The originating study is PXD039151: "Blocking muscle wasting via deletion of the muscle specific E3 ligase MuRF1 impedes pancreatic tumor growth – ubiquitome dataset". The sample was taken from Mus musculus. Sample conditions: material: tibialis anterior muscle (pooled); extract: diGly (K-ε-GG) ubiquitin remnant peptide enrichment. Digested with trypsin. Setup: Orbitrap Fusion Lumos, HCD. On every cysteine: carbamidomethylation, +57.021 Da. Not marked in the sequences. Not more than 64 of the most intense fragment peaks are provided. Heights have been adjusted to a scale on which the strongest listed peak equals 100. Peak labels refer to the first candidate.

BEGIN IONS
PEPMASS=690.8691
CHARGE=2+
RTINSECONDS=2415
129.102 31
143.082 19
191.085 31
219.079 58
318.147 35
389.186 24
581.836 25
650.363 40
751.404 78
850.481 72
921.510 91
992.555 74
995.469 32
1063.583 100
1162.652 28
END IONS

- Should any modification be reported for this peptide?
  Modifications to report: none.

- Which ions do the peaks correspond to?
  650.363  y5
751.404  y6 +T
850.481  y7 +V
921.510  y8 +A
992.555  y9 +A
1063.583  y10 +A
1162.652  y11 +V
581.836  y11²⁺
219.079  b2 +SM
318.147  b3 +V
389.186  b4 +A
191.085  a2
143.082  int AA

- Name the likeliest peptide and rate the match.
  SMVAAAVTYSKPR
How sure: confident

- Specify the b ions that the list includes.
  b2, b3 and b4.

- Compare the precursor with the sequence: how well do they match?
  Calculated m/z 690.8688 implies an error of +0.4 ppm.